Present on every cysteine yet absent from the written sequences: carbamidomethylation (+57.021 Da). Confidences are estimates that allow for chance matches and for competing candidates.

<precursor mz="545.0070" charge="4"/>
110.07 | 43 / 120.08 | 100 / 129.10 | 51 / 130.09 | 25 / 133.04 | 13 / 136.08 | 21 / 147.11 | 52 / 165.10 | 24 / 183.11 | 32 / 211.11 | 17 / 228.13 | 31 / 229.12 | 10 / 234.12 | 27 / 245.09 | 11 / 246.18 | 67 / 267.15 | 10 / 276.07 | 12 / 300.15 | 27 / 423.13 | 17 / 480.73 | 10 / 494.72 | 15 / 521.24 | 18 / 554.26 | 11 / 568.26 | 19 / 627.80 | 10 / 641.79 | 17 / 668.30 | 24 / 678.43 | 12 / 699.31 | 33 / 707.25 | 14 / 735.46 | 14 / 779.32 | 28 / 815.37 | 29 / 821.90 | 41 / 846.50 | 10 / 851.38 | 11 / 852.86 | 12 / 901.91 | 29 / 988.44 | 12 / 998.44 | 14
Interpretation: LNFCGSNRIYHFFCDVK (confidence 99%)
Modified residues: only the fixed ones
Molecular formula: C98H141N27O26S2
Error: +0.3 ppm
Bonds covered: 8 of 16
Neutral mass: 2175.999 Da
Residues the ladder does not order: L1-N2, G5-H11, C14-D15
Fragment annotation:
imm H 110.07
imm F 120.08
y(1)-H2O 129.10
y(1)-NH3 130.09
imm C(cam) 133.04
imm Y 136.08
y(1) 147.11
b(2)-NH3 211.11
b(2) 228.13
y(2) 246.18
int. CD 276.07
int. FCD 423.13
y(4) 521.24
y(5) 668.30
y(6) 815.37
y(13)++ 821.90
y(14)++ 901.91

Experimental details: Sample details: run type: standard. Fragment ions were generated by HCD. Sample: chemically synthesised peptides.